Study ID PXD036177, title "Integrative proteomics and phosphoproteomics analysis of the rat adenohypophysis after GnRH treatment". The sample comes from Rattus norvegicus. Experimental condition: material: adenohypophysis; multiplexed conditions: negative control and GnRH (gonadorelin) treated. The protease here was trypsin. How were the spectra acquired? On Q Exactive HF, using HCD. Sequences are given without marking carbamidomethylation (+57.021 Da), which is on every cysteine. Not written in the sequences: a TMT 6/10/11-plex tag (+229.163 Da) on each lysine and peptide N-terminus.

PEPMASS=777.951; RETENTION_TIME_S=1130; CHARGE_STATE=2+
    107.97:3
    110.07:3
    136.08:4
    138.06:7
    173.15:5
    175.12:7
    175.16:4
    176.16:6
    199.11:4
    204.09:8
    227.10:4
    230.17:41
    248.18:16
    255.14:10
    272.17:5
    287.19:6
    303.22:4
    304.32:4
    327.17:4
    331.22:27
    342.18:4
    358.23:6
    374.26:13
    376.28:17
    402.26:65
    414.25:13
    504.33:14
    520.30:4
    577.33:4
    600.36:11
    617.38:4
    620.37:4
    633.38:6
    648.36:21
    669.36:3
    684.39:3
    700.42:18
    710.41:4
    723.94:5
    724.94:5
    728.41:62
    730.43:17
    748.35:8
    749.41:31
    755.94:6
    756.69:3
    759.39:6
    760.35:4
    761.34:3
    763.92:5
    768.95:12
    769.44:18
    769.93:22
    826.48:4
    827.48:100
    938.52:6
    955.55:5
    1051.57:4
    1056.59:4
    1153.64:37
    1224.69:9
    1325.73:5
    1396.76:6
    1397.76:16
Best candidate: TAPTQPPEQK
Estimated confidence: very strong, 99%
Not ruled out: none
PTMs: only the fixed ones; Molecular formula: C63[13C]8H117N15[15N]2O21; Monoisotopic mass: 1553.8819 Da; Share of listed intensity explained: 66%; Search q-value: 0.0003; Residues whose order the peaks leave open: none
Fragment matches:
mz,ion
827.48,y5
402.26,b2
728.41,b5
230.17,cleaved tag
1153.64,y8
331.22,b1
769.44,precursor-NH3(2+)
700.42,a5
376.28,y1
730.43,y4
504.33,y2
374.26,a2
414.25,y5(2+)
768.95,precursor-H2O(2+)
600.36,b4
1224.69,y9
633.38,y3
938.52,y6-NH3
955.55,y6
710.41,b5-H2O
1051.57,b8
1056.59,y7
199.11,internal PT
577.33,y8(2+)
327.17,internal PTQ
303.22,a1
227.10,internal PE